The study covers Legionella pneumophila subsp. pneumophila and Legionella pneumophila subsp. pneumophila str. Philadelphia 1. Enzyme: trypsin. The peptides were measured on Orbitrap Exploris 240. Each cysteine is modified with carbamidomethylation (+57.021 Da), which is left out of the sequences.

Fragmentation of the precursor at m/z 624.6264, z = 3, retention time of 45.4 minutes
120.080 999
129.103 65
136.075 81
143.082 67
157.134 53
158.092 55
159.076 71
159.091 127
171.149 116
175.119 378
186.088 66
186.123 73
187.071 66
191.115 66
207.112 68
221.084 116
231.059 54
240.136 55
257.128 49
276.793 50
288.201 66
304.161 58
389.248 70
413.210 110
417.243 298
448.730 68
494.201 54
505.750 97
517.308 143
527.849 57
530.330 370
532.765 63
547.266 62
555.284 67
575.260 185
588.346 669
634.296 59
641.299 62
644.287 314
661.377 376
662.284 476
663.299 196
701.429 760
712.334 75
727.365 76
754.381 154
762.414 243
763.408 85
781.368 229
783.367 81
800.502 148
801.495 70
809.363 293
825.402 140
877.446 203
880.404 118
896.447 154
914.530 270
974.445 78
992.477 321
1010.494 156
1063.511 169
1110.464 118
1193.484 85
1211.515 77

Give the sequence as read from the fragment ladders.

In neutral form, the 3+ precursor at m/z 624.6264 has a mass of 1870.857 Da.

y series, read from the C-terminus, beginning at water plus a proton (19.018):
y1 175.119: +156.101 = R
y2 304.161: +129.042 = E
y3 417.243: +113.082 = L/I
y4 530.330: +113.087 = L/I
y5 661.377: +131.047 = M
y6 762.414: +101.037 = T
y7 877.446: +115.032 = D
y8 992.477: +115.031 = D
y9 1063.511: +71.034 = A
Last y ion to whole peptide (MH+): 808.35 = a gap, left open

b series, N-terminal end first, starting from the mass of a proton (1.007):
b(n) 575.260: +574.253 = a gap, left open
b(n) 662.284: +87.024 = S
b(n) 809.363: +147.079 = F
b(n) 880.404: +71.041 = A
b(n) 1110.464: +230.060 = tentatively D + D
b(n) 1211.515: +101.051 = T

That gives {574.253}SFADDTMLLER; these steps do not settle the rest. I and L are not distinguished.

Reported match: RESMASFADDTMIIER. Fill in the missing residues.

574.253 Da is RESMA, whose residues add up to 574.253.
The peptide's calculated mass is 1870.855 Da.

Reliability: firm
Annotation:
immonium F: 120.080
b6: 662.284
y1: 175.119
y5: 661.377
y4: 530.330
y8: 992.477
b6-H2O: 644.287
y3: 417.243
b7: 809.363
y6: 762.414
a7: 781.368
y7: 877.446
b5: 575.260
y9: 1063.511
b10: 1110.464
b8: 880.404
b11-H2O: 1193.484
y8-H2O: 974.445
b11: 1211.515
int. AS: 159.076
int. AD: 187.071
a5: 547.266
a6: 634.296
y2: 304.161
y1-NH3: 158.092
int. DD: 231.059